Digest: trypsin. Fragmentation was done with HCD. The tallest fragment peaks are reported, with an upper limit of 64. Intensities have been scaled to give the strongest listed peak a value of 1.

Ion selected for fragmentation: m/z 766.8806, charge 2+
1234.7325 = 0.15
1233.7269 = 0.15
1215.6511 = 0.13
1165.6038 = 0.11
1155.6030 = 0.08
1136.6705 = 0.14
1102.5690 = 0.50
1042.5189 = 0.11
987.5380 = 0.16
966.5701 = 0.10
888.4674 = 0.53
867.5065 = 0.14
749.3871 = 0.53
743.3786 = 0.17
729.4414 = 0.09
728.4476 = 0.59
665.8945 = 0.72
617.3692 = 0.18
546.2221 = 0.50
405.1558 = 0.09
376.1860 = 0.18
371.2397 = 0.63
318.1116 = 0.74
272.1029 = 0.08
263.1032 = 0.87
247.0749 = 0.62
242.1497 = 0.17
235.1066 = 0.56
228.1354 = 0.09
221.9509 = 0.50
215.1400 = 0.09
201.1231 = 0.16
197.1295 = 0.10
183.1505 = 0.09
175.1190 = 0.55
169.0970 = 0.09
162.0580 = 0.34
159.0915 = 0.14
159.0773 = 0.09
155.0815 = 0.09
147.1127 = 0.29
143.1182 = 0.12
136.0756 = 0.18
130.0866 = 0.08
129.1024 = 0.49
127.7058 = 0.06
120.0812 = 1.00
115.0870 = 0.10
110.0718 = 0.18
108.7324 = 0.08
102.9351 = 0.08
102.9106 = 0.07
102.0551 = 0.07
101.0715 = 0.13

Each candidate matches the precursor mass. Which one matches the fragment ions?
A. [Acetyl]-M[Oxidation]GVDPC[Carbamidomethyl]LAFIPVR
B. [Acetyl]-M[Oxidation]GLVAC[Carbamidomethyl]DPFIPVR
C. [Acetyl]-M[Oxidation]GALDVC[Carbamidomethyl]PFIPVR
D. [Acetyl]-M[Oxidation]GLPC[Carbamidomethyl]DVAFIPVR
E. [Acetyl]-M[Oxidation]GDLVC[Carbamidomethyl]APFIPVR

Option C, [Acetyl]-M[Oxidation]GALDVC[Carbamidomethyl]PFIPVR.

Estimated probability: 0.99
Fragment matches:
F immonium: 120.0812
b3: 318.1116
y3: 371.2397
b2: 247.0749
y6: 728.4476
y1: 175.1190
y7: 888.4674
b5: 546.2221
y9: 1102.5690
a1: 162.0580
int(GAL): 242.1497
y8: 987.5380
y10: 1215.6511
int(PV): 197.1295
int(C[Carbamidomethyl]PF): 405.1558